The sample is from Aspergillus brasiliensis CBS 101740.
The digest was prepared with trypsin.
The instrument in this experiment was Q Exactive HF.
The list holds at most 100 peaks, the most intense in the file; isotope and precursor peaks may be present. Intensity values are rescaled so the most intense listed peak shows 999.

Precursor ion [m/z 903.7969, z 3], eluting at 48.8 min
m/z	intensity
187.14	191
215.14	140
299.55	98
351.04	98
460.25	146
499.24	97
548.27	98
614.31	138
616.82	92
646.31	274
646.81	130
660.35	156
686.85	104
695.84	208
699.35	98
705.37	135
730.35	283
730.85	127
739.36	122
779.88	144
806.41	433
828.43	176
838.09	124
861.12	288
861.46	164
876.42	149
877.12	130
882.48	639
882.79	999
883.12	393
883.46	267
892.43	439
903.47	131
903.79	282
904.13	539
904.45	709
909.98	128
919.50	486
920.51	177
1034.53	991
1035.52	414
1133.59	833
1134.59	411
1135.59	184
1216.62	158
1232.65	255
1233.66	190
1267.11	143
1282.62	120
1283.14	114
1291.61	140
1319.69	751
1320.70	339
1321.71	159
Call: LTGM[+15.9949]AM[+15.9949]RVPTSNVSVVDLTC[+57.0215]RLEK, 0.90
Formula: C112H197N33O38S3 | Error: +1.1 ppm | Intensity explained: 63% | Protein: Glyceraldehyde-3-phosphate dehydrogenase (ASPBRDRAFT_196232, A0A1L9UKG1) | Residues: 227-250 | Taxon: Aspergillus brasiliensis
Fragment matches:
705.37 y5
806.41 y6
919.50 y7
460.25 y7++
1034.53 y8
1133.59 y9
1232.65 y10
616.82 y10++
1319.69 y11
660.35 y11++
215.14 b2
892.43 b8
1291.61 b12
646.31 b12++
695.84 b13++
739.36 b14++
828.43 b8-CH4SO
730.35 b14-H2O++
779.88 b15-H2O++
187.14 a2
903.79 prec+++
646.81 b12++ iso1
730.85 b14-H2O++ iso1
904.13 prec+++ iso1
920.51 y7 iso1
1035.52 y8 iso1
1134.59 y9 iso1
1135.59 y9 iso2
1233.66 y10 iso1
1320.70 y11 iso1
1321.71 y11 iso2